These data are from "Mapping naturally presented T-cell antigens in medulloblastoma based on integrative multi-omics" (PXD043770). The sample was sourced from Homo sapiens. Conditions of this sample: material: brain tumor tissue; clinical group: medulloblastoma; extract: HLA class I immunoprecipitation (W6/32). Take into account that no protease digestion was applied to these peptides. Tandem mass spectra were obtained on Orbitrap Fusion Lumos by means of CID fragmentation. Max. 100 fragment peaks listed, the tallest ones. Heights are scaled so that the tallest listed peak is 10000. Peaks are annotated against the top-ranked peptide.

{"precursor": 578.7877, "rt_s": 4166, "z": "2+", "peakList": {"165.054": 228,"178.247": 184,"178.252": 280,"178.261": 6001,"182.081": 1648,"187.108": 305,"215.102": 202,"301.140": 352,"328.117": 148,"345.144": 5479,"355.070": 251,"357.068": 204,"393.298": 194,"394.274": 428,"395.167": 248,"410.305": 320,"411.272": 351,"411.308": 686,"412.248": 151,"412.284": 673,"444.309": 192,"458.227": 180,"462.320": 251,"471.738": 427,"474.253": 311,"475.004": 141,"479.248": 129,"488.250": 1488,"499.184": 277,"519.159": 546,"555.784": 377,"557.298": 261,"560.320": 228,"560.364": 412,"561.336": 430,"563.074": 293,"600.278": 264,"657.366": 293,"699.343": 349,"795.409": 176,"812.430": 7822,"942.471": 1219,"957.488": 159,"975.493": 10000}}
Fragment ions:
182.081,y1 +Y
345.144,y2 +Y
458.227,y3 +L
557.298,y4 +V
795.409,y6 +TH
942.471,y7 +F
471.738,y7 2+
215.102,b2 +DV
600.278,b5 +FTH
699.343,b6 +V
812.430,b7 +L
975.493,b8 +Y
488.250,b8 2+
957.488,b8-H2O
479.248,b8-H2O 2+
187.108,a2
Peptide matches:
1. DVFTHVLYY | 99%
Error: +0.7 ppm | Matched intensity: 68% | Cleavages seen: 6 of 8 | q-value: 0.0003 | From protein: Ankyrin repeat and BTB/POZ domain-containing protein 1 (ABTB1, Q969K4) | Neutral mass: 1155.561 Da | Residues whose order the peaks leave open: D1-V2, T4-H5